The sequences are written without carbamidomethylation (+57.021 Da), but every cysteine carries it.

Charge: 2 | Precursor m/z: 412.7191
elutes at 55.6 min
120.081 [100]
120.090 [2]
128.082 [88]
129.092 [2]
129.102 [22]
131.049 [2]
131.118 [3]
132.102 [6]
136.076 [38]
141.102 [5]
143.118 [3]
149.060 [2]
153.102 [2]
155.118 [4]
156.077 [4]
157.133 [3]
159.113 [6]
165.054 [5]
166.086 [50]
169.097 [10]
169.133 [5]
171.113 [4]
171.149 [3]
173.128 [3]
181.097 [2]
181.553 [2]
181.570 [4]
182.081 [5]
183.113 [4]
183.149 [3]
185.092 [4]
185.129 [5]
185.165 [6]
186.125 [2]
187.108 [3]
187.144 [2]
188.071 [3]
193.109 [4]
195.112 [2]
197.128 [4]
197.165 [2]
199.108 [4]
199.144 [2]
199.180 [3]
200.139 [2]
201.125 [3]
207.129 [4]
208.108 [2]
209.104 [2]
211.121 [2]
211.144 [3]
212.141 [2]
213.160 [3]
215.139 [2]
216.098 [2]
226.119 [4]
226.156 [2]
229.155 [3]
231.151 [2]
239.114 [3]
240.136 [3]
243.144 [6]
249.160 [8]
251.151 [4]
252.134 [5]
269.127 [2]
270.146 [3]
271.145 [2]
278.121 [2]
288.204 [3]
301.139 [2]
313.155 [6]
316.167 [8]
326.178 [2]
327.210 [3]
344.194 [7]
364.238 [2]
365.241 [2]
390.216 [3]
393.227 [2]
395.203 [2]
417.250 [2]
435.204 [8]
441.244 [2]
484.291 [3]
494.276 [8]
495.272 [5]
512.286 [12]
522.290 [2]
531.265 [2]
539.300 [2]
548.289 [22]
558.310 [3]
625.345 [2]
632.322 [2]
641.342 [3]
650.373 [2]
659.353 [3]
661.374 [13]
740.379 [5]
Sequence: KNTPAFF - 0.95
Modifications: none | Chemical formula: C40H57N9O10 | Calculated monoisotopic mass: 823.4228 Da | Explained intensity: 34% | Bonds covered: 5 of 6 | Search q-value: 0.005 | Protein match: Annexin A11 (ANXA11, P50995) | Position in protein: 430-436 | Observed mass: 823.424 Da | Order not shown by the fragments: K1-N2
Fragment assignments: immonium F at 120.08, y1 at 166.09, b2-NH3 at 226.12, b2 at 243.14, TPA-H2O internal at 252.13, TPA internal at 270.15, y2 at 313.16, PAF internal at 316.17, b3-H2O at 326.18, b3 at 344.19, b4 at 441.24, a5 at 484.29, b5-H2O at 494.28, b5 at 512.29, b6-H2O at 641.34, b6 at 659.35

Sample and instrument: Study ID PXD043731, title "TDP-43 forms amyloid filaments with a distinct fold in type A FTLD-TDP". Organism of origin: Homo sapiens. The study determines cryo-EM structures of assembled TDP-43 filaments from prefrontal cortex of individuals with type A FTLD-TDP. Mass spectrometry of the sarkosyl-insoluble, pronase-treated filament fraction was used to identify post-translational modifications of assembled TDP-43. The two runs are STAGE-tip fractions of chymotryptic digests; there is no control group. Enzymatic digestion was performed using chymotrypsin. Instrument used: Orbitrap Eclipse. Fragmentation used: HCD.